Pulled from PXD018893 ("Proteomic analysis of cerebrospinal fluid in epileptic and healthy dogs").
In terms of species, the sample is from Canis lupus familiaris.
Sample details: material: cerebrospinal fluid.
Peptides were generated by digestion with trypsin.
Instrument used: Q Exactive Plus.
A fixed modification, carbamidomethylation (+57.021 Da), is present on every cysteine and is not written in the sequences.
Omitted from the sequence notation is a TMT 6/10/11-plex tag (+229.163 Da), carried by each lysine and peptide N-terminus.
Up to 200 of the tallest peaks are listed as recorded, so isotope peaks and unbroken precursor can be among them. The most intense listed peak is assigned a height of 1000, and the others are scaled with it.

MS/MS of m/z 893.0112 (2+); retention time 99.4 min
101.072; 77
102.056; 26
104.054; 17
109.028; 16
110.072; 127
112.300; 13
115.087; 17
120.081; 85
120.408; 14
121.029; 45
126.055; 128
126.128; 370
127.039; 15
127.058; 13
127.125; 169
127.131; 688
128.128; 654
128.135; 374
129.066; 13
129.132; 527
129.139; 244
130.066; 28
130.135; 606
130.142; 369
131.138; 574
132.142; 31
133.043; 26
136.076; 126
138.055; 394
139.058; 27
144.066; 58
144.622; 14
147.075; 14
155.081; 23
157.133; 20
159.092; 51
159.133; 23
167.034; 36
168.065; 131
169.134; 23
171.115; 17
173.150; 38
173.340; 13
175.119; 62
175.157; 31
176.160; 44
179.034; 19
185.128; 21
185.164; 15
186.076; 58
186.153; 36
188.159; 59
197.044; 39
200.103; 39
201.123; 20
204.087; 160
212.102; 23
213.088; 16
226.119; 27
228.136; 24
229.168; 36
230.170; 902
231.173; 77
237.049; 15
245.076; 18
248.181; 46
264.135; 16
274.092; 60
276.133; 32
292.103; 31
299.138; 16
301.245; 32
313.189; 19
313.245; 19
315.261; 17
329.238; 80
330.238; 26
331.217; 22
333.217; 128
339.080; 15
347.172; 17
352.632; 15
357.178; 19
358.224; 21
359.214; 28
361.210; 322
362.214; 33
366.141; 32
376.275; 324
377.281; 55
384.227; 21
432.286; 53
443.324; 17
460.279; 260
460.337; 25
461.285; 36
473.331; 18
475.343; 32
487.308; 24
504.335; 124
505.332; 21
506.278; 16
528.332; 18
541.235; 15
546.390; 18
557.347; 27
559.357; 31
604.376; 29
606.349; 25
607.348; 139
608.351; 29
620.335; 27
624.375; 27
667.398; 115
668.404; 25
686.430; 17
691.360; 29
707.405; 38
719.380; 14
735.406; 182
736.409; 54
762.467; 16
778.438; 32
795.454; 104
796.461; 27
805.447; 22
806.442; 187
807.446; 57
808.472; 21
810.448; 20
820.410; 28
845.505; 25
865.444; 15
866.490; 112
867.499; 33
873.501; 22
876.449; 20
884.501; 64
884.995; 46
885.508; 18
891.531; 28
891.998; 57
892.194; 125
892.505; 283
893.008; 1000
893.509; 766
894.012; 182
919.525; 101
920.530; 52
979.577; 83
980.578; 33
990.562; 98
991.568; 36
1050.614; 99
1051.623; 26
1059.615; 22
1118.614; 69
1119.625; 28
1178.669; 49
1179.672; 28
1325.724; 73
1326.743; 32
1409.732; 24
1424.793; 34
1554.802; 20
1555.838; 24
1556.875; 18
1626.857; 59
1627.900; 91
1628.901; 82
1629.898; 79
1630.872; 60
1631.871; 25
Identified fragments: y1 +K 376.28, y2 +Q 504.34, y3 +Y 667.40, y4 +Q 795.45, y5 +A 866.49, y6 +L 979.58, y7 +A 1050.61, y8 +Q 1178.67, y10 +VF 1424.79, b1 +M 361.21, b2 +V 460.28, b3 +F 607.35, b4 +Q 735.41, b5 +A 806.44, b6 +L 919.53, b7 +A 990.56, b8 +Q 1118.61, b10 +YQ 1409.73, y2-NH3 487.31, a1 333.22, a2 432.29, a4 707.41, a6 891.53, precursor-NH3++ 884.50, precursor++ 893.01, internal AL-CO 157.13, internal AL 185.13, internal QA 200.10, internal FQ 276.13, internal QAL 313.19, internal FQA 347.17, immonium Q 101.07, immonium M 104.05, immonium F 120.08, immonium Y 136.08, intact tag 230.17, reporter 126.13, reporter 127.13, reporter 127.13, reporter 128.13, reporter 128.14, reporter 129.13, reporter 129.14, reporter 130.14, reporter 130.14, reporter 131.14, reporter isotope 132.14, intact tag isotope 231.17, b1 isotope 362.21, y1 isotope 377.28, b2 isotope 461.29, b3 isotope 608.35, y3 isotope 668.40, b4 isotope 736.41, y4 isotope 796.46, b5 isotope 807.45, y5 isotope 867.50, precursor++ isotope 893.51, precursor++ 2nd isotope 894.01, b6 isotope 920.53, y6 isotope 980.58, b7 isotope 991.57, y7 isotope 1051.62, b8 isotope 1119.63, y8 isotope 1179.67
Putative IDs:
- MVFQALAQYQK - firm, 99%
PTMs: only the fixed ones | Error: +1.0 ppm | Bonds covered: 10 of 10 | Observed mass: 1784.008 Da | Termini: one end was not made by the enzyme | Order not shown by the fragments: none